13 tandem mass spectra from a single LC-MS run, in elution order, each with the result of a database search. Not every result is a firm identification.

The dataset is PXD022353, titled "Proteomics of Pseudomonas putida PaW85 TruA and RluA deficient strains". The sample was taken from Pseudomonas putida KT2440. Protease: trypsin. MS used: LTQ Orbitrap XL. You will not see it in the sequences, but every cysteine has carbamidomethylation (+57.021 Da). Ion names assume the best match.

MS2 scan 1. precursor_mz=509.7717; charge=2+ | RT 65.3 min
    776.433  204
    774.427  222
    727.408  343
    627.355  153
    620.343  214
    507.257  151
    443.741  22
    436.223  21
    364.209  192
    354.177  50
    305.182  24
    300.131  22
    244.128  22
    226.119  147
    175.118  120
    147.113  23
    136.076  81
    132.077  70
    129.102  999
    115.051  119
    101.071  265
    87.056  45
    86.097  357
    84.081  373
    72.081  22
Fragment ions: 147.113 y1 +K; 305.182 y3 +GT; 436.223 y4 +M; 507.257 y5 +A; 620.343 y6 +I; 776.433 y8 +GV; 115.051 b2 +GG; 300.131 b4 +QG; 129.102 y1-H2O; 443.741 y9-H2O++; 87.056 a2; 72.081 immonium V; 84.081 immonium K-NH3; 86.097 immonium L/I; 101.071 immonium Q
First choice: GGQGVIAMGTK
Match confidence: 0.99
Other possibilities: n/a
Precursor mass error: +1.1 ppm | Bond coverage: 8 of 10

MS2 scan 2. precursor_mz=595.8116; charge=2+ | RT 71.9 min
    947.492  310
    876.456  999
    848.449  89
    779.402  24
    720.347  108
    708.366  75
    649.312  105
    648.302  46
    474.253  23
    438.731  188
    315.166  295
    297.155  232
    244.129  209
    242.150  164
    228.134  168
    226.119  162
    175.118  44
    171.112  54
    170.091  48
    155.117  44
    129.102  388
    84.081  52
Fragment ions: 175.118 y1 +R; 708.366 y6; 779.402 y7 +A; 876.456 y8 +P; 438.731 y8++; 947.492 y9 +A; 474.253 y9++; 244.129 b2 +DK; 315.166 b3 +A; 226.119 b2-H2O; 297.155 b3-H2O; 84.081 immonium K-NH3
First choice: DKAPAFAEVSR
Match confidence: 0.99
Other possibilities: n/a
Precursor mass error: -0.4 ppm | Bond coverage: 5 of 10

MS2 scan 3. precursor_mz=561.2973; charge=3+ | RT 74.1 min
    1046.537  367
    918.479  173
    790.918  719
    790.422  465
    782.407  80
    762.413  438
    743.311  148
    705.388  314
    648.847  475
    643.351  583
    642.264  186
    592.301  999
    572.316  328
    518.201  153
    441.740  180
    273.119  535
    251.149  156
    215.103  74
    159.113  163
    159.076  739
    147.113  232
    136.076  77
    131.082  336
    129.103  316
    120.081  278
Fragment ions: 147.113 y1 +K; 572.316 y5; 643.351 y6 +A; 790.422 y7 +F; 918.479 y8 +Q; 1046.537 y9 +Q; 592.301 y10++ +H; 648.847 y11++ +L; 705.388 y12++ +L; 762.413 y13++ +N; 790.918 y14++ +G; 159.076 b2 +TG; 273.119 b3 +N; 129.103 y1-H2O; 782.407 y14-NH3++; 131.082 a2; 251.149 int LH; 120.081 immonium F
First choice: TGNLLHQQFAGRPDK
Match confidence: 0.99
Other possibilities: n/a
Precursor mass error: +0.3 ppm | Bond coverage: 11 of 14

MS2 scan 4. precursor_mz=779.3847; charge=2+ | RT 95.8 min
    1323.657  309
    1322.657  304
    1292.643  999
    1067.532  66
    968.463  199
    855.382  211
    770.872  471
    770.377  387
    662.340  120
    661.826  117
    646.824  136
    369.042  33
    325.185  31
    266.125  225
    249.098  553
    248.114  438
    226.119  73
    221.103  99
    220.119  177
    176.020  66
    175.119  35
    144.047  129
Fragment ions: 175.119 y1 +R; 855.382 y8; 968.463 y9 +L; 1067.532 y10 +V; 1292.643 y12 +PQ; 646.824 y12++; 266.125 b2 +QH; 248.114 b2-H2O; 249.098 b2-NH3; 770.377 precursor-H2O++; 770.872 precursor-NH3++; 226.119 int PQ; 325.185 int PQV
First choice: QHPQVLGFASCSAR
Match confidence: 0.90
Other possibilities: n/a
Precursor mass error: +2.0 ppm | Bond coverage: 5 of 13

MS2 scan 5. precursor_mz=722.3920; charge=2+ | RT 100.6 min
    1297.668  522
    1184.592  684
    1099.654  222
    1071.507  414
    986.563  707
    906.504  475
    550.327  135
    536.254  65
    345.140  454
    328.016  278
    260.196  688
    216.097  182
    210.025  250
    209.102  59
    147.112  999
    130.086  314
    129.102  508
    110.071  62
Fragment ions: 147.112 y1 +K; 260.196 y2 +L; 986.563 y9; 1099.654 y10 +L; 550.327 y10++; 216.097 b3 +SGA; 345.140 b4 +E; 1071.507 b11; 536.254 b11++; 1184.592 b12 +I; 1297.668 b13 +L; 129.102 y1-H2O; 130.086 y1-NH3
First choice: SGAELGAAREEILK
Match confidence: 0.90
Other possibilities: n/a
Precursor mass error: -2.4 ppm | Bond coverage: 6 of 13

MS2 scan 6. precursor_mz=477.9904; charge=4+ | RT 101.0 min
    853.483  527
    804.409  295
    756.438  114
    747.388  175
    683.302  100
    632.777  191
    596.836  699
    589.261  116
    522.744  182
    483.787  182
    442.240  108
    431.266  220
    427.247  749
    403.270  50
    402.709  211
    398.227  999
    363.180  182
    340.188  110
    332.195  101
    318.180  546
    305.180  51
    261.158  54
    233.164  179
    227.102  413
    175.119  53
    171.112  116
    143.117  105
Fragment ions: 305.180 y3 +GTK; 442.240 y4 +H; 747.388 y7 +PAH; 804.409 y8 +G; 402.709 y8++; 589.261 y11++ +DEE; 632.777 y12++ +S; 683.302 y13++ +T; 171.112 b2 +VA; 318.180 b3 +F; 431.266 b4 +L; 522.744 y10-H2O++; 143.117 a2; 403.270 a4; 332.195 int AFL
First choice: VAFLITSDEEGPAHHGTK
Match confidence: 0.99
Other possibilities: n/a
Precursor mass error: -2.7 ppm | Bond coverage: 10 of 17

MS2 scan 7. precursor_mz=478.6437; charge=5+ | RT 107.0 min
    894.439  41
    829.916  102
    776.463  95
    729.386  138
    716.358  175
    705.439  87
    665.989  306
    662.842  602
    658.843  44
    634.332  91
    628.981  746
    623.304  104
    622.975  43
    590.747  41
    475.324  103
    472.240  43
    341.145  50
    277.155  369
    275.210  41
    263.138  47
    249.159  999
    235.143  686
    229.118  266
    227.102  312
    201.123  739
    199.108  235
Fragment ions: 275.210 y2 +KK; 475.324 y4 +SL; 705.439 y6 +MV; 776.463 y7 +A; 658.843 y11++; 716.358 y12++ +D; 829.916 y14++ +NI; 894.439 y15++ +E; 628.981 y16+++ +P; 277.155 b2 +IY; 249.159 a2; 199.108 int EP-CO; 201.123 int SL; 227.102 int EP; 229.118 int VE; 235.143 int YV-CO; 263.138 int YV; 341.145 int PEN
First choice: IYVEPENIDKCDHAMVSLKK
Match confidence: 0.50
Other possibilities: IYVEPENLDKCDHAMVSLKK (prob. 0.50)

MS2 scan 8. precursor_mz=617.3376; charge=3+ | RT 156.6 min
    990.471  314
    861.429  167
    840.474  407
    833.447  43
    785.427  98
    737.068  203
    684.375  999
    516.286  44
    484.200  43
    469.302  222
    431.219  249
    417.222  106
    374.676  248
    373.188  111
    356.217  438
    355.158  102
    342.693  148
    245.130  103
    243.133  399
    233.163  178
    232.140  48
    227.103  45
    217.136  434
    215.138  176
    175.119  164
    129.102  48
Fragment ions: 175.119 y1 +R; 516.286 y5; 684.375 y7 +PA; 342.693 y7++; 785.427 y8 +T; 243.133 b2 +IE; 356.217 b3 +L; 469.302 b4 +I; 215.138 a2; 227.103 int PE; 355.158 int PEQ; 484.200 int PEQE
First choice: IELILPEQETPAQAAAR
Match confidence: 0.90
Other possibilities: n/a
Precursor mass error: -1.9 ppm | Bond coverage: 7 of 16

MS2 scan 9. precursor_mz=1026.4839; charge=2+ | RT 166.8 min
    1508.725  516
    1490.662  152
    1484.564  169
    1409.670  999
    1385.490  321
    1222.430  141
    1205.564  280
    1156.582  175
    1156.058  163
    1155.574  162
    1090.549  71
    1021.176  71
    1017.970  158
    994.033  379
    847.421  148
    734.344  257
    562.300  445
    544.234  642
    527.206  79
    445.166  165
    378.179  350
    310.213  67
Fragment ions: 378.179 y3 +CAK; 562.300 y5 +AL; 734.344 y7 +GD; 847.421 y8 +I; 1090.549 y10 +KD; 1409.670 y13 +GFD; 1508.725 y14 +V; 445.166 b5; 544.234 b6 +V; 1490.662 b15; 527.206 b6-NH3; 1017.970 precursor-NH3++
First choice: DASGNVVGFDKDIGDALCAK
Match confidence: 0.90
Other possibilities: n/a
Precursor mass error: -4.7 ppm | Bond coverage: 8 of 19

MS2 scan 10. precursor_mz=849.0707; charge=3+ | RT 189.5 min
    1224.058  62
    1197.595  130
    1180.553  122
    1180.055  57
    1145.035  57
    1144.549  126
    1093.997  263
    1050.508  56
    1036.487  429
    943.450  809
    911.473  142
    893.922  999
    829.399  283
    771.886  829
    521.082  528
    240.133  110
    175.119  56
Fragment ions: 175.119 y1 +R; 771.886 y13++; 829.399 y14++ +D; 893.922 y15++ +E; 943.450 y16++ +V; 1036.487 y17++ +W; 1093.997 y18++ +D; 1144.549 y19++ +T; 1180.055 y20++ +A; 240.133 b3-H2O; 1180.553 y20++ isotope
First choice: VSATDWVEDGWNPDETVELARR
Match confidence: 0.90
Other possibilities: n/a
Precursor mass error: +0.9 ppm | Bond coverage: 9 of 21

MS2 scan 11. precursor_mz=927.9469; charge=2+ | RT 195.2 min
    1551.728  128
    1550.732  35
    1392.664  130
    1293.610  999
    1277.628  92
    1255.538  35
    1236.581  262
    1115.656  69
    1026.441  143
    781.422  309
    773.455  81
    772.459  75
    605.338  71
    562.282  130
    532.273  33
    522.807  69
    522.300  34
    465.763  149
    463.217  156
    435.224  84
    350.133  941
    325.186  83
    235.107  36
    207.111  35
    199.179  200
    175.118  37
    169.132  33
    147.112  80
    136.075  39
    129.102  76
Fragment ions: 147.112 y1 +K; 1026.441 y9; 1236.581 y11 +PI; 1293.610 y12 +G; 1392.664 y13 +V; 235.107 b2 +AY; 350.133 b3 +D; 463.217 b4 +L; 562.282 b5 +V; 129.102 y1-H2O; 207.111 a2; 435.224 a4; 136.075 immonium Y
First choice: AYDLVGPICETGDFLGK
Match confidence: 0.90
Other possibilities: n/a
Precursor mass error: -4.2 ppm | Bond coverage: 7 of 16

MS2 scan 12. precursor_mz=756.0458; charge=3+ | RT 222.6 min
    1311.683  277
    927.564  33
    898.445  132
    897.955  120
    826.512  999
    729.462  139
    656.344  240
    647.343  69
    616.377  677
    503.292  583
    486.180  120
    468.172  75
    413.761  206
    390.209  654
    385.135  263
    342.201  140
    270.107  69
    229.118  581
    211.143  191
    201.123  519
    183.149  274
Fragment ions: 390.209 y4; 503.292 y5 +I; 616.377 y6 +I; 729.462 y7 +I; 826.512 y8 +P; 413.761 y8++; 927.564 y9 +T; 1311.683 y13; 656.344 y13++; 229.118 b2 +DL; 342.201 b3 +L; 647.343 y13-H2O++; 201.123 a2; 183.149 int PI-CO; 211.143 int PI; 270.107 int PGD; 385.135 int PGDD; 486.180 int PGDDT
First choice: DLLSTYDFPGDDTPIIIGSAR
Match confidence: 0.90
Other possibilities: n/a
Precursor mass error: -0.4 ppm | Bond coverage: 9 of 20

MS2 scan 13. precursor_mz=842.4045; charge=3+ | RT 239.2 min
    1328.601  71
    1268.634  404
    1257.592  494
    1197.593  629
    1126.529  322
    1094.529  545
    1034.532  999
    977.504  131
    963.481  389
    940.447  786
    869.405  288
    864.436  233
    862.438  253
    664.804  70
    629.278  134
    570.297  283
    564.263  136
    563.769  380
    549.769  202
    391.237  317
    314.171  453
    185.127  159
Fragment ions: 391.237 y3 +MLK; 864.436 y7; 977.504 y8 +L; 1034.532 y9 +G; 1197.593 y10 +Y; 1268.634 y11 +A; 570.297 b6; 869.405 b9 +PSD; 940.447 b10 +A; 1126.529 b11 +W; 563.769 b11++; 629.278 b12++ +M; 1328.601 b13 +A; 664.804 b13++
First choice: AGRDGLPSDAWMAYGLQDMVMLK
Match confidence: 0.90
Other possibilities: n/a
Precursor mass error: +0.2 ppm | Bond coverage: 10 of 22